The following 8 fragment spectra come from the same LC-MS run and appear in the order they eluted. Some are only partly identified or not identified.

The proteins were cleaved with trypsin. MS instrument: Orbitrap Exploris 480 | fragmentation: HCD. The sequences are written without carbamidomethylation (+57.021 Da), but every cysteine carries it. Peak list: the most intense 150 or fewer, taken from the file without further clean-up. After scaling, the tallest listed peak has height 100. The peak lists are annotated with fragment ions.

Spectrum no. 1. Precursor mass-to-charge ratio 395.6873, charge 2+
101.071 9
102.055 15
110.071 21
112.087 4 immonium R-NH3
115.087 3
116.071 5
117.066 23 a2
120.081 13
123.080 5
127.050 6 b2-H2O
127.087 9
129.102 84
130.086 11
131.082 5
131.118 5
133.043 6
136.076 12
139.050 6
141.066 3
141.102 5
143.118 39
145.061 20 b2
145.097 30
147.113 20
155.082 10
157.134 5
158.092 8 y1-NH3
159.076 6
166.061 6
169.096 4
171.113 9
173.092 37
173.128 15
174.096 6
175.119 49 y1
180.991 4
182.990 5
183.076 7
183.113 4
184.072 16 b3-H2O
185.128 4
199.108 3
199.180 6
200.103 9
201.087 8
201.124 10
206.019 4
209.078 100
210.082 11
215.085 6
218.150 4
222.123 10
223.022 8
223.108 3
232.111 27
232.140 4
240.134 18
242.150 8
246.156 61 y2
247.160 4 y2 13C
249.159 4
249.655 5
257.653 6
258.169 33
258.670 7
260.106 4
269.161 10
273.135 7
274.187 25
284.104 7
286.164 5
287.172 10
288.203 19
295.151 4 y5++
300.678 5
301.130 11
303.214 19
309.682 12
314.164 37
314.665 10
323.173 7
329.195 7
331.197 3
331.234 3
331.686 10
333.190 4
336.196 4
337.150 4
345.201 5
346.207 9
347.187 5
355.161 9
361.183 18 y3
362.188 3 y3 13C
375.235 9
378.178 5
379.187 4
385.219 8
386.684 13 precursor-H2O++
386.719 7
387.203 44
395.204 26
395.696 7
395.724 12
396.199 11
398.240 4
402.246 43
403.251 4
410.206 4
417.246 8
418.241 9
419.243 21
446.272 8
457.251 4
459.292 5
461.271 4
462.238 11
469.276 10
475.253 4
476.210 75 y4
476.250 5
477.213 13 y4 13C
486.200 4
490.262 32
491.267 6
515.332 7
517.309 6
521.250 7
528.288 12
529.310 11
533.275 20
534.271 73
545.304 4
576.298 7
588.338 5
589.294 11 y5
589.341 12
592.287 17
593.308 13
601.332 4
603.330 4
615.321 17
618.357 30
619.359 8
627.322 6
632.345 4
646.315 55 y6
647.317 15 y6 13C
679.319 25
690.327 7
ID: GSGIDDAR
Match confidence: very likely, 95%

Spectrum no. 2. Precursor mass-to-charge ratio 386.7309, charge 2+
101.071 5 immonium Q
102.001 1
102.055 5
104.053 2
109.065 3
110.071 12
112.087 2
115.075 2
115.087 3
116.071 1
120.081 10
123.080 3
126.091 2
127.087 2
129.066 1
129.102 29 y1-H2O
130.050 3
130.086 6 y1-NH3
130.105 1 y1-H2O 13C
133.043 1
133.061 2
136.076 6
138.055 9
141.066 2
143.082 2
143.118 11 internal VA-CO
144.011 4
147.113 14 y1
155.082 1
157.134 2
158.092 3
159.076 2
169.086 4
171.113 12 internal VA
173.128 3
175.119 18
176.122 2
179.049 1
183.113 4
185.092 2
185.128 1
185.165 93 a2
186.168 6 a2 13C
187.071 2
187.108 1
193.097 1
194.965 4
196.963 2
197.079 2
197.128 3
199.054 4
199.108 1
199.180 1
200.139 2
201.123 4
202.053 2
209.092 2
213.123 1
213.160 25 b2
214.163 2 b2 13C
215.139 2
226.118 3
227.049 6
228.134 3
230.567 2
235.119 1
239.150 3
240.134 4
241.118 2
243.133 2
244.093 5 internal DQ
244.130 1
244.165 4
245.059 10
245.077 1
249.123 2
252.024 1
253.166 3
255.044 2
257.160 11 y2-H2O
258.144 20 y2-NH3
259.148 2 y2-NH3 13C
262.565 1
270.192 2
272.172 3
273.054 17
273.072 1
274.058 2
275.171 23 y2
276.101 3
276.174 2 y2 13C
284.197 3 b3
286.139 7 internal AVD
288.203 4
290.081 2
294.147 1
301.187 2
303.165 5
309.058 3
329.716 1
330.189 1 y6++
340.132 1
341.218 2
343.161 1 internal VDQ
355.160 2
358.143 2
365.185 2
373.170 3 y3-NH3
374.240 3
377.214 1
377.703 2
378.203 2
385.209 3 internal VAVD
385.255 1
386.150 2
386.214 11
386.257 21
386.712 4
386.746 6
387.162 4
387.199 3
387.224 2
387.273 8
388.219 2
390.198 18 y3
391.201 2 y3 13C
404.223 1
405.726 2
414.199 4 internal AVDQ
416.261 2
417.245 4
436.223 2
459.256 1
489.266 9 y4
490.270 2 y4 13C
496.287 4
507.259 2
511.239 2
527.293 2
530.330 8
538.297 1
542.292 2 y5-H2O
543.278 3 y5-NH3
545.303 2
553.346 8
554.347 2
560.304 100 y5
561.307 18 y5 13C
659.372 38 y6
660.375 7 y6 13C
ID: IVAVDQK
Match confidence: near certain, 98%

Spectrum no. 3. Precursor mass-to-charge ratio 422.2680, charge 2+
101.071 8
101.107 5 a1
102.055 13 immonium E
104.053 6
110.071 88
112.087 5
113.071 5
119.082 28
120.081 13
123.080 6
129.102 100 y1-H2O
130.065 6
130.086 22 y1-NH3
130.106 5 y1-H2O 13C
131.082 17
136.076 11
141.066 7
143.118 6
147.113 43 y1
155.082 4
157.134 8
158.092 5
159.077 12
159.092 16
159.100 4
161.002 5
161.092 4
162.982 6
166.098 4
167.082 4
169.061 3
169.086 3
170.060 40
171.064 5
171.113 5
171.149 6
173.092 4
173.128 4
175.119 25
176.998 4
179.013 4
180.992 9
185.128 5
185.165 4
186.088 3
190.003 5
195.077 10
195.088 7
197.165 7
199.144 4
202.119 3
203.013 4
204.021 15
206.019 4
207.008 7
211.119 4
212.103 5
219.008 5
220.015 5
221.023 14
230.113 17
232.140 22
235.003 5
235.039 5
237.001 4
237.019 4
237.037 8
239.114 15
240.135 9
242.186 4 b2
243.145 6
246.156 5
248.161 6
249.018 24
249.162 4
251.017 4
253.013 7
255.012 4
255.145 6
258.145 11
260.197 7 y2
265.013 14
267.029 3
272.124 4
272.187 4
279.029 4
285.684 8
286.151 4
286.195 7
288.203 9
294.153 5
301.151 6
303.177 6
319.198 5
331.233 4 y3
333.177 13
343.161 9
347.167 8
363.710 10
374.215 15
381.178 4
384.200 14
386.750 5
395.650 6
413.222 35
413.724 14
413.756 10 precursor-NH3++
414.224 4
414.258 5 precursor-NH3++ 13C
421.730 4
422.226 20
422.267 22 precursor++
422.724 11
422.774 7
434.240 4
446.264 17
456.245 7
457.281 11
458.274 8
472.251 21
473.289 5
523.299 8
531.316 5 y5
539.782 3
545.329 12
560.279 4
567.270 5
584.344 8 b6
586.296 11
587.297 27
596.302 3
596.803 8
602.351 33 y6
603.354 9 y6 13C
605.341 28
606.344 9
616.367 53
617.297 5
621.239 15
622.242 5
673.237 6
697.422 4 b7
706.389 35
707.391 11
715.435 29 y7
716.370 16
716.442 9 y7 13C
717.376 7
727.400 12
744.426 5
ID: KLAAEAIK
Match confidence: likely, 75%
Next best: KIDGLGIK (long shot, 5%)
More than one sequence is compatible with the scan.

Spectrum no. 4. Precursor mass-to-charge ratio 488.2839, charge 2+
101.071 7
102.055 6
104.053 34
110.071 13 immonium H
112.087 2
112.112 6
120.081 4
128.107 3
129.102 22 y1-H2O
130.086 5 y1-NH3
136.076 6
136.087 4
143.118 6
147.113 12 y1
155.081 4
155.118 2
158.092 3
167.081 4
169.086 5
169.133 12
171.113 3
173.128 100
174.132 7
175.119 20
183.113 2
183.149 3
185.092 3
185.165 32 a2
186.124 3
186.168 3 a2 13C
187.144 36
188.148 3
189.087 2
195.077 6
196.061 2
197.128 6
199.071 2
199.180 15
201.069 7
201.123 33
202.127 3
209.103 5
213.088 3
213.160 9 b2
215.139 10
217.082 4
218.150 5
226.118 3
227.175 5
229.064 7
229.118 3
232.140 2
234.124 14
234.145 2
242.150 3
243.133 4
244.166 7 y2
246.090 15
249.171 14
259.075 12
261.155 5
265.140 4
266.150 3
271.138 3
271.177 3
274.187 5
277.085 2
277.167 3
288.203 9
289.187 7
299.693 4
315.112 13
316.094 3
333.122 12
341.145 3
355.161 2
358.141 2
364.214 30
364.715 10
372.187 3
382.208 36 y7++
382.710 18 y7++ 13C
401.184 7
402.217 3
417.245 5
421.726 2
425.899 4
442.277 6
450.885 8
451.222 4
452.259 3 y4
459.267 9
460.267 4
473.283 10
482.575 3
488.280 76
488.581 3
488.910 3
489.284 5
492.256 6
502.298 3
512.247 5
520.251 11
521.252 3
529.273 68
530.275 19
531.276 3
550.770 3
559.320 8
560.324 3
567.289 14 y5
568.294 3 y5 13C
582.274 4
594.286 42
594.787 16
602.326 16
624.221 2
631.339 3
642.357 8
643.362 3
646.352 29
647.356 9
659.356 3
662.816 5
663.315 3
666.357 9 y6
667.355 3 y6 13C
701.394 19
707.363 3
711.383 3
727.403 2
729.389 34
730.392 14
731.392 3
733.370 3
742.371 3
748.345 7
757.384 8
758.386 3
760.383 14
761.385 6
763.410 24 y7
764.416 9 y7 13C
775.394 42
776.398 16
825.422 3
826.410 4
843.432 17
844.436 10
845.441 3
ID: VLPVDAHPK
Match confidence: likely, 65%

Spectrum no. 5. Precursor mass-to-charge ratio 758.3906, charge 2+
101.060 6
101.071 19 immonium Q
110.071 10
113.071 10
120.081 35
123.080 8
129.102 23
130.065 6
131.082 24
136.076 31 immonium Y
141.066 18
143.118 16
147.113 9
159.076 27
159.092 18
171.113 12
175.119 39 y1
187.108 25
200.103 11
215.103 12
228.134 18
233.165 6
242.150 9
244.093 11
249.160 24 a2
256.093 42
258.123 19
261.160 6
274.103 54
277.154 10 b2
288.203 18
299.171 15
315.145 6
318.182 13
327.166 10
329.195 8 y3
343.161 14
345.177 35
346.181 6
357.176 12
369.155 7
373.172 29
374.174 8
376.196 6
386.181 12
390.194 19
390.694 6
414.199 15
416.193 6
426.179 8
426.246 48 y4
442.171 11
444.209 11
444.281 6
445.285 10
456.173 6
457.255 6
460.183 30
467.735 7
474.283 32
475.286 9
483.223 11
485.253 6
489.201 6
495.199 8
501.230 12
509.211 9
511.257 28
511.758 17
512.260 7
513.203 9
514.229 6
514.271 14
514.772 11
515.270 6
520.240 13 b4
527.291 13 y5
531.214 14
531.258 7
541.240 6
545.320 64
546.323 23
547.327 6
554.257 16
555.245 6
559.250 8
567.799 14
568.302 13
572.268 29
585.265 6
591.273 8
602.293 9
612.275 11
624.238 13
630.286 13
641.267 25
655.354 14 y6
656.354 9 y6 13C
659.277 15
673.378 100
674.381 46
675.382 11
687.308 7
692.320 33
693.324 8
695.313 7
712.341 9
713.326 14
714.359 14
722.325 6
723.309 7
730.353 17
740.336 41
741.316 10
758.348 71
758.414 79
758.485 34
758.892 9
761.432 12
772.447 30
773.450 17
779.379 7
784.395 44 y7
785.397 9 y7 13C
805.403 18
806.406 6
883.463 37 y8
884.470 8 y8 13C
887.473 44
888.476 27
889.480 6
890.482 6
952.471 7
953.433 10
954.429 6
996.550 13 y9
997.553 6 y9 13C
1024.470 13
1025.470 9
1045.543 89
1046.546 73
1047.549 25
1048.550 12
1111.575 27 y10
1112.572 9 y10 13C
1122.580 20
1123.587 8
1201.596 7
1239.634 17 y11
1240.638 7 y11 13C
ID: YLQDLVEQTPPGR
Match confidence: near certain, 99%

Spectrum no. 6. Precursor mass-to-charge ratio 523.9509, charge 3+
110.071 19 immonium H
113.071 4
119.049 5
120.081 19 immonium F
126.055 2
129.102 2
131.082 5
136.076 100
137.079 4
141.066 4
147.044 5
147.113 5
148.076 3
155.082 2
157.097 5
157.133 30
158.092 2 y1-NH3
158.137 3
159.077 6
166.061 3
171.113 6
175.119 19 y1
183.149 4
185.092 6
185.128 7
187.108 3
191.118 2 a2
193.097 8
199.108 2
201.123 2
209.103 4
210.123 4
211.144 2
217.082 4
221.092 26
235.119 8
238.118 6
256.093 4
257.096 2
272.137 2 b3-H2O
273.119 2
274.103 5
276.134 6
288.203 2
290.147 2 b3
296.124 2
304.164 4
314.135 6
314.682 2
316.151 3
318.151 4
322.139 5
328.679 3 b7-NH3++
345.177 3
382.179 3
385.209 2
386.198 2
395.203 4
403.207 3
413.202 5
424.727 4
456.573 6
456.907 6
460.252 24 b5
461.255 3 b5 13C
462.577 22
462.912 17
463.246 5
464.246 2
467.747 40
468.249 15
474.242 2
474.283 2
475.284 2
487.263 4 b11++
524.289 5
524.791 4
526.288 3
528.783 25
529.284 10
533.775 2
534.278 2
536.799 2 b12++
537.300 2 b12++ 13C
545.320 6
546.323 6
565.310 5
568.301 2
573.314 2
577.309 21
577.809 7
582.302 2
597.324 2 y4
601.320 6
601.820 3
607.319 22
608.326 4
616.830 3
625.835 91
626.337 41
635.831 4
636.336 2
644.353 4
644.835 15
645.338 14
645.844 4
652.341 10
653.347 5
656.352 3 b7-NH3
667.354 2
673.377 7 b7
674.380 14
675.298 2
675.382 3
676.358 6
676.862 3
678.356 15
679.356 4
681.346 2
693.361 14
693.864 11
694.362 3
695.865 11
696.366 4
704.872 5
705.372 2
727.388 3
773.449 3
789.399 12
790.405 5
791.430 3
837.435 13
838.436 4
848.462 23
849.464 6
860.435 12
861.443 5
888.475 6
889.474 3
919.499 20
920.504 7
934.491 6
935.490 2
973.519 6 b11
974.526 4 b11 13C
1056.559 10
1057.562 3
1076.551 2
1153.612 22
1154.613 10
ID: FAAAVGRGTAAVHWR
Match confidence: toss-up, 40%
Likely co-fragmented peptide: YGTPPHAGLAFGLDR, charge 3, m/z 524.60; its peaks: 221.092 b2 | 322.139 b3 | 607.319 y5 | 678.356 y6 | 848.462 y8 | 919.499 y9 | 1056.559 y10 | 1153.612 y11

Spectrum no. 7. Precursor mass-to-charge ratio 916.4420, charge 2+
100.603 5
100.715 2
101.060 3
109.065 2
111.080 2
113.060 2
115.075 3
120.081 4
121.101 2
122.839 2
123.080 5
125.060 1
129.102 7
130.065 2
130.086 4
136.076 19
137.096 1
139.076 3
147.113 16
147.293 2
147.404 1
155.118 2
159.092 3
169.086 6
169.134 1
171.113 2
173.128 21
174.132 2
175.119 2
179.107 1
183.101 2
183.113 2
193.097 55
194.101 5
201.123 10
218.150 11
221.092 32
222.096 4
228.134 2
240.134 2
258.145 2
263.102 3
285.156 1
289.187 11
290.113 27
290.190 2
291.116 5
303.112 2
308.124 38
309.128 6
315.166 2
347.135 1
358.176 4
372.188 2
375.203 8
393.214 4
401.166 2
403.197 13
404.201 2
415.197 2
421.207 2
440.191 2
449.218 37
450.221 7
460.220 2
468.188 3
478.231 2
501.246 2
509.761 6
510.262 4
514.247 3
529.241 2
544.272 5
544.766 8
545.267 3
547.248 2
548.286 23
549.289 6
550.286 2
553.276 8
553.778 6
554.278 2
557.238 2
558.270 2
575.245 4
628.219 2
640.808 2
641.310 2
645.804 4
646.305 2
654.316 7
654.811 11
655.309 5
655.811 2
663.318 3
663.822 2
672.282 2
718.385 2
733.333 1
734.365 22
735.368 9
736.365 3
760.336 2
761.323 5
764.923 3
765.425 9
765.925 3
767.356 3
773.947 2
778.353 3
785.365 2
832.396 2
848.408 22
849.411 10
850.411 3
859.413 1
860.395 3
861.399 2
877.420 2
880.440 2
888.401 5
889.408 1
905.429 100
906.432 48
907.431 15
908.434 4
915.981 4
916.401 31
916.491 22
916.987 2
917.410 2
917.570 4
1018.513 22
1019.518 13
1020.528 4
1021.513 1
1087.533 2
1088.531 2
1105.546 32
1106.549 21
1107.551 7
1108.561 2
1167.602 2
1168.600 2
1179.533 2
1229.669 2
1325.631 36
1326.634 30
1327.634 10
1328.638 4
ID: unassigned

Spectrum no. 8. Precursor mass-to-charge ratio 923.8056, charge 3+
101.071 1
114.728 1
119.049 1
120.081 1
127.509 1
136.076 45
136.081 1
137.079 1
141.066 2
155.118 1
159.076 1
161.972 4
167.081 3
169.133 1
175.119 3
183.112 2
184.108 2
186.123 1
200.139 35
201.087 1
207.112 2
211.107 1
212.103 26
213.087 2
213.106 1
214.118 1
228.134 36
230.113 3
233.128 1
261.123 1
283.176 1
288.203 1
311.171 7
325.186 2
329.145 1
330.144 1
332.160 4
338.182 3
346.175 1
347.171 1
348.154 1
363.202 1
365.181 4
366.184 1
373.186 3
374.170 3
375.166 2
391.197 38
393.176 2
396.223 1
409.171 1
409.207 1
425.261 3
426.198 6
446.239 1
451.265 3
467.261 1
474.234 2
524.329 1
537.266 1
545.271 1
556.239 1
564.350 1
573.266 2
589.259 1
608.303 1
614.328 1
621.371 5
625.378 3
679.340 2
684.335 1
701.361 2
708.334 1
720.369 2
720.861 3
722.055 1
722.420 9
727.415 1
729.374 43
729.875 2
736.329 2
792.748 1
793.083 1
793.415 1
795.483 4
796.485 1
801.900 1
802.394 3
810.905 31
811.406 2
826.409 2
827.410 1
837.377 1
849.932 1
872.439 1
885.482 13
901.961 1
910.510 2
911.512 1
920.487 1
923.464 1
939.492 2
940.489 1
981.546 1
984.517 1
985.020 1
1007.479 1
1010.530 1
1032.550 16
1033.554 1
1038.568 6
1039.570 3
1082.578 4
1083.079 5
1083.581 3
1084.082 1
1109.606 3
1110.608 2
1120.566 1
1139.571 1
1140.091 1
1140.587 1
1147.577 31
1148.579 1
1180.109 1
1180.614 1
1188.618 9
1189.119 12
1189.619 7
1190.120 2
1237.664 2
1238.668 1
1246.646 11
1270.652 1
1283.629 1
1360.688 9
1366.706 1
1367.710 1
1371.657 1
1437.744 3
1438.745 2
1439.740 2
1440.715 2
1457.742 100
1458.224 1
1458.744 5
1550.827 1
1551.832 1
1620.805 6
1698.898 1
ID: unknown
Some peaks fit a peptide that may have been co-isolated: NLYPNVDFYTGLIYR, charge 2, m/z 924.47; its peaks: 175.119 y1 | 228.134 b2 | 338.182 y2 | 391.197 b3 | 451.265 y3 | 564.350 y4 | 621.371 y5 | 701.361 b6 | 722.420 y6 | 885.482 y7 | 1032.550 y8 | 1147.577 y9 | 1246.646 y10 | 1360.688 y11 | 1457.742 y12 | 1620.805 y13